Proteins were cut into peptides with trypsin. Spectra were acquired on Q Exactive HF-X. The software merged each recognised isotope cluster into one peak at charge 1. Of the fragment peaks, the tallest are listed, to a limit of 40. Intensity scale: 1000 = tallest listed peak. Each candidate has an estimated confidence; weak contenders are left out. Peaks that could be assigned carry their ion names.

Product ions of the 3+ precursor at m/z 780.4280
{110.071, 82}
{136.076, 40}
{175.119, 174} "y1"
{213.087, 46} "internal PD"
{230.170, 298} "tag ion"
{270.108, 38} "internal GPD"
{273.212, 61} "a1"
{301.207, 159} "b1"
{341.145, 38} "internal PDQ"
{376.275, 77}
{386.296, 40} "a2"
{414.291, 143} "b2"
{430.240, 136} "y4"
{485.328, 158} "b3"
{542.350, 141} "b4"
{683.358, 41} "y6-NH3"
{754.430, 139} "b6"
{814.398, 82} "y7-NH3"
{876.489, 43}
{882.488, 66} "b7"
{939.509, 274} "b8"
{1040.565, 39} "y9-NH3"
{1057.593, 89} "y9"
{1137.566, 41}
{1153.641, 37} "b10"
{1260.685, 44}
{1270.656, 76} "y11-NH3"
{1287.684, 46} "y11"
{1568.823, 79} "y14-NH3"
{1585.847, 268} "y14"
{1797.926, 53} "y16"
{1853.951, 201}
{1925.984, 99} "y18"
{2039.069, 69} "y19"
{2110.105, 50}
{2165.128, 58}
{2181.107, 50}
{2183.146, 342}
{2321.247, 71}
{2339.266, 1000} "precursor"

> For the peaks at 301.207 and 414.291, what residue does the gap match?
A difference of 113.084 is observed; it matches leucine or isoleucine (L/I), residue mass 113.084.

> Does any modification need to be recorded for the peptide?
Yes. What should be reported: a TMT 6/10/11-plex tag on the N-terminus.

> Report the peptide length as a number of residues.
20 amino acid residues.

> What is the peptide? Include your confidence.
[TMT6plex]-ALAGPDQGITEILMNRPSAR [99%]

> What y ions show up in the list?
y1, y4, y9, y11, y14, y16, y18 and y19.